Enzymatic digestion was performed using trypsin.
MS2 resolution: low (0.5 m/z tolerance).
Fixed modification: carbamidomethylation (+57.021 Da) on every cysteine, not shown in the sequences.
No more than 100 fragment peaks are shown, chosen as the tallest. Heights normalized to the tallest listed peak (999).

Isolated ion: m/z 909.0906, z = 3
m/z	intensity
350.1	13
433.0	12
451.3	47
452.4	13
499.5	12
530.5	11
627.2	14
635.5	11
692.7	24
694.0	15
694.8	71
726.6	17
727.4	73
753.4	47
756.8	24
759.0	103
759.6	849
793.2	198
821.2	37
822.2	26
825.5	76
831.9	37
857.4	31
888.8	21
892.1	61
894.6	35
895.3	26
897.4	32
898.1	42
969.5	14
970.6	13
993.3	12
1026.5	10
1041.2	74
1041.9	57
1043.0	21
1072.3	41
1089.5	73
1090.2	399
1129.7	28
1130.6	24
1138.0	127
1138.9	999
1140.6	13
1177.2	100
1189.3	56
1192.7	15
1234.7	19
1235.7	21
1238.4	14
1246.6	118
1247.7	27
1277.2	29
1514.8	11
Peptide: SFDTPPPPMDEKHNYYTSISKDR, fairly confident
Monoisotopic mass: 2724.2490 Da
Error: +0.4 ppm
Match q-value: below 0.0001
Order not shown by the fragments: S1-D3, P7-D10, E11-H13, N14-R23
What each peak is: {"b4": 451.3, "b4+i": 452.4, "y19(3+)": 759.0, "y20(3+)": 793.2, "y13(2+)": 821.2, "y17(2+)": 1041.2, "y18(2+)": 1089.5, "y19(2+)": 1138.0, "y10": 1246.6, "y10+i": 1247.7}